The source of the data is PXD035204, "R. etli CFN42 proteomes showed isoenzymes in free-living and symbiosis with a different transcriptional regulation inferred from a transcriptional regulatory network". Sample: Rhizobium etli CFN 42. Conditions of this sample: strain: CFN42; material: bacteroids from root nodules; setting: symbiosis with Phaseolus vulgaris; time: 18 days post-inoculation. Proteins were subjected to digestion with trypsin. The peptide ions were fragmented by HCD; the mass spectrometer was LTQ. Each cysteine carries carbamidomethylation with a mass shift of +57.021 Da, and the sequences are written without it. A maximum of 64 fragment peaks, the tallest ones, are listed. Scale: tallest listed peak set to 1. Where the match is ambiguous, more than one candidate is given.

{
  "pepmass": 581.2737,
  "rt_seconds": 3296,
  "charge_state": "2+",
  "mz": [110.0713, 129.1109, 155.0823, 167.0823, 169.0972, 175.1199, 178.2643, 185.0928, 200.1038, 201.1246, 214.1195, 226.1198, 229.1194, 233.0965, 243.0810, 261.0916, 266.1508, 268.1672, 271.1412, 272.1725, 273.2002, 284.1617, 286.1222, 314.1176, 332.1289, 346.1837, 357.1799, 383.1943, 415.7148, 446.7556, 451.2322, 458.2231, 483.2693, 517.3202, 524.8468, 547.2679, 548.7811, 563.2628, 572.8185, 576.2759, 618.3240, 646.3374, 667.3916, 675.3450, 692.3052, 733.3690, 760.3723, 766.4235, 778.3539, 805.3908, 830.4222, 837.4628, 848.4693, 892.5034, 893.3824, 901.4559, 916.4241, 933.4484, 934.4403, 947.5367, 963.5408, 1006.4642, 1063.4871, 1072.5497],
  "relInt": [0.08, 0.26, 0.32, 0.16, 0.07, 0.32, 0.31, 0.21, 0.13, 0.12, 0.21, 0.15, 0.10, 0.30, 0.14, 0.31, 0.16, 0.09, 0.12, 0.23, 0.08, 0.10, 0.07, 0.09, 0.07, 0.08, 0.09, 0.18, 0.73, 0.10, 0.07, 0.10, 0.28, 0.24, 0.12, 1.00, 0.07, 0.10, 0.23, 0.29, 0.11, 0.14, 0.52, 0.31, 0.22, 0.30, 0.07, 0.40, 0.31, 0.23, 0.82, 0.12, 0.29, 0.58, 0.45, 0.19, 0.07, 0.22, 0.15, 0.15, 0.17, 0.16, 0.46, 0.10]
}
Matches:
1. EMAPSVPM(ox)QR, probability 0.99
Modifications: oxidation on M8
Matched intensity: 38%
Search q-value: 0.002
Protein: Oxidoreductase protein (RHE_CH03884, Q2K3F6)
Location: 208-217
Taxon: Rhizobium etli
Measured neutral mass: 1160.533 Da
Order not fixed by the main ion series: E1-M2, P7-Q9
Ions assigned:
y1 175.1199
a2 233.0965
b2-H2O 243.0810
b2 261.0916
int(PSV-H2O) 266.1508
int(PSV) 284.1617
b3-H2O 314.1176
b3 332.1289
y7++ 415.7148
y8++ 451.2322
y4-CH4SO 483.2693
y4 547.2679
y5 646.3374
y6 733.3690
y7-CH4SO 766.4235
y7 830.4222
y8-CH4SO 837.4628
y8 901.4559
Another precursor seems to contribute: QAAPQPANLPR [z=2] - b2 200.1038, b3 271.1412, y2 272.1725, y6 667.3916, y8 892.5034, y9 963.5408